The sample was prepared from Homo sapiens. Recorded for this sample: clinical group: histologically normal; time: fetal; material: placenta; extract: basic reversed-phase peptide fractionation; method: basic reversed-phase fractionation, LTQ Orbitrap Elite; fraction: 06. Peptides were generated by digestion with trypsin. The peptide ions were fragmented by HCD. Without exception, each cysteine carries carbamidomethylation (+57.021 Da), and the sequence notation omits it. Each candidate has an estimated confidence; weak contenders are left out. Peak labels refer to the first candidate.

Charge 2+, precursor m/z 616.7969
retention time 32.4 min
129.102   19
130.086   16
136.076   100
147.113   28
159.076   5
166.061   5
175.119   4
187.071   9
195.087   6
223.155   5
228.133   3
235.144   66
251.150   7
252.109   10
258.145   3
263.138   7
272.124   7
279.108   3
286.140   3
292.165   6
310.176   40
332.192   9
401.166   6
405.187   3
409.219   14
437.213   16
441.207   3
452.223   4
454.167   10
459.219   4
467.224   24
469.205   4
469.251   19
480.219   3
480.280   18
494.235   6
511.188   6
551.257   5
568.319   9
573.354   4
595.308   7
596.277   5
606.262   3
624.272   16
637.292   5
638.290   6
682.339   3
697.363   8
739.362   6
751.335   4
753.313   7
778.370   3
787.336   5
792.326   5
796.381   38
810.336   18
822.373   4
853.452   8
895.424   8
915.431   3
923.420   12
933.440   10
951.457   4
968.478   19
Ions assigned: {"136.076": "Y immonium", "310.176": "y2+", "796.381": "y8+", "147.113": "y1+", "467.224": "y9++", "129.102": "y1-H2O+", "810.336": "b9+", "480.280": "y4+", "437.213": "b4+", "130.086": "y1-NH3+", "409.219": "a4+", "923.420": "b10+", "252.109": "int HGG", "933.440": "y9+", "187.071": "b2+", "895.424": "a10+", "251.150": "int IH", "595.308": "y5+", "753.313": "b8+", "494.235": "b5+", "638.290": "b7+", "739.362": "y7+", "195.087": "int HG", "292.165": "y2-H2O+", "551.257": "b6+", "223.155": "int IH-CO", "792.326": "b9-H2O+", "159.076": "a2+", "778.370": "y8-H2O+", "286.140": "int N(deam)GI", "682.339": "y6+", "915.431": "y9-H2O+"}
Call: GEIHGGSN(deam)GIYK (confident)
PTMs: deamidation on N8; Formula: C53H81N15O19; Calculated monoisotopic mass: 1231.5833 Da; Matched intensity: 64%; Bond coverage: 10 of 11; Source protein: Steryl-sulfatase (STS, P08842); Residues: 354-365; Species: Homo sapiens
Further peaks fit a co-eluting peptide: YVDGVEVHNAK (2+), giving b2+ 263.138, y3+ 332.192, y4+ 469.251, y5+ 568.319, y6+ 697.363, y8+ 853.452, y9+ 968.478